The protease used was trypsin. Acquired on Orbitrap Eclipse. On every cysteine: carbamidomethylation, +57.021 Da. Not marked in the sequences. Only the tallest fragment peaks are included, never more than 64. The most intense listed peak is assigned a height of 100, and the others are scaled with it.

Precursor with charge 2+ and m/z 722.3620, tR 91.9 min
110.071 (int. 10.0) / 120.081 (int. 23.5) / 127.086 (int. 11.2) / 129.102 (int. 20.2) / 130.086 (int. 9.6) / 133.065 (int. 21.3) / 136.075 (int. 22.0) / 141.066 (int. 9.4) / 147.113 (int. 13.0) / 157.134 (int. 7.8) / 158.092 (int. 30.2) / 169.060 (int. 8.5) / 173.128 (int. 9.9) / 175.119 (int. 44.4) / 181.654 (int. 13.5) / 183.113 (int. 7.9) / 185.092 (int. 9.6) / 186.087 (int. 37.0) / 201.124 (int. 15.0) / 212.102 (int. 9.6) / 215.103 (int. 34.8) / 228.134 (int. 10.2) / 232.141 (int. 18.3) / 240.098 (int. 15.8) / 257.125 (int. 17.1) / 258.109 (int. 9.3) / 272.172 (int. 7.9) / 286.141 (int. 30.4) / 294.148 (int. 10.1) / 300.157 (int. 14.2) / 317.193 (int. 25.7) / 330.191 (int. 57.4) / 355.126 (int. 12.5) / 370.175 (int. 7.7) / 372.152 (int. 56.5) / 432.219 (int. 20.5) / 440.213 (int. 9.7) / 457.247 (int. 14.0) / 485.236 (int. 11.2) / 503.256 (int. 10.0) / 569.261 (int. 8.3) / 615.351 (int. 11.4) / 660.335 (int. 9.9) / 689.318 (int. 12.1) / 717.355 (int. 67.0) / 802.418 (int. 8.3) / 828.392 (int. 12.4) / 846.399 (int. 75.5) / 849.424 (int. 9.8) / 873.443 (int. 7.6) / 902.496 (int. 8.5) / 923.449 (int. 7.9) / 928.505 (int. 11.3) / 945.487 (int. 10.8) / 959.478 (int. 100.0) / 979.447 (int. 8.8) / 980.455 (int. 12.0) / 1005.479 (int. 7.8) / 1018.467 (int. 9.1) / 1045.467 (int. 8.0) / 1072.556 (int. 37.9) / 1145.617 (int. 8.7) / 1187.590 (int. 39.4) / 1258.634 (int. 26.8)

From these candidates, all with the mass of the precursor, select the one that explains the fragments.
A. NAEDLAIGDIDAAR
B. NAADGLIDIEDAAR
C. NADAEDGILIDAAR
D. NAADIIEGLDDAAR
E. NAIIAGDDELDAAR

D, that is, NAADIIEGLDDAAR. Matched b and y ions by option: 7 for A, 9 for B, 7 for C, 14 for D and 5 for E.

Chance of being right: 0.90
Assignments: 959.478 = y9; 846.399 = y8; 717.355 = y7; 372.152 = b4; 175.119 = y1; 1187.590 = y11; 1072.556 = y10; 186.087 = b2; 286.141 = internal GLD; 158.092 = a2; 1258.634 = y12; 317.193 = y3; 432.219 = y4; 257.125 = b3; 240.098 = b3-NH3; 300.157 = internal ADI; 355.126 = b4-NH3; 828.392 = y8-H2O; 485.236 = b5; 660.335 = y6; 258.109 = internal AAD; 169.060 = b2-NH3